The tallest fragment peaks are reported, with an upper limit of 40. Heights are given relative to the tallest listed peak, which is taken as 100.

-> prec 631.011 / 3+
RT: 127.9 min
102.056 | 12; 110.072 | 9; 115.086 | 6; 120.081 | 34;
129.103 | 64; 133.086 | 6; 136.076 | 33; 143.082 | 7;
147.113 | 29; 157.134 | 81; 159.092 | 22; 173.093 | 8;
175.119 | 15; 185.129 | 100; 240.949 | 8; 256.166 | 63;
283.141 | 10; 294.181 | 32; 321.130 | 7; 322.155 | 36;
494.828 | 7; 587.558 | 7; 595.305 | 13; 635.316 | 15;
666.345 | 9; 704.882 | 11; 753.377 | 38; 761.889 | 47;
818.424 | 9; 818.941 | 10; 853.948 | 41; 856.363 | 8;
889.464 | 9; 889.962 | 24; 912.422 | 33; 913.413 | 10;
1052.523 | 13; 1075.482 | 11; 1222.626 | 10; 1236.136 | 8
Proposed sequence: LAALN[Deamidated]GKGLGEISAATEFK (95%)
Modified residues: deamidation on N5; Molecular formula: C84H139N21O28; Theoretical neutral mass: 1890.0098 Da; Explained intensity: 68%; Order taken from the database: N5-K7, G8-L9, G10-I12, A15-E17
Annotation: immonium E at 102.056, int AA-CO at 115.086, immonium F at 120.081, y1-H2O at 129.103, int AA at 143.082, y1 at 147.113, a2 at 157.134, int AT at 173.093, b2 at 185.129, b3 at 256.166, y2 at 294.181, y5 at 595.305, y6 at 666.345, y7 at 753.377, y15 2+ at 761.889, y16 2+ at 818.424, y17 2+ at 853.948, y18 2+ at 889.464, y10 at 1052.523, y12 at 1222.626

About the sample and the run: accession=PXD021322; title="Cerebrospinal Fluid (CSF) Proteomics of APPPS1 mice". This one is from Mus musculus. The study explores proteome changes in the cerebrospinal fluid of APPPS1 transgenic mice, a model of β-amyloidosis, across age and disease. The aim is to relate cerebrospinal fluid protein changes to disease-state microglia signatures. Experimental condition: material: cerebrospinal fluid; time: adult. The proteins had been digested by trypsin. Fragmentation: HCD; instrument: Q Exactive.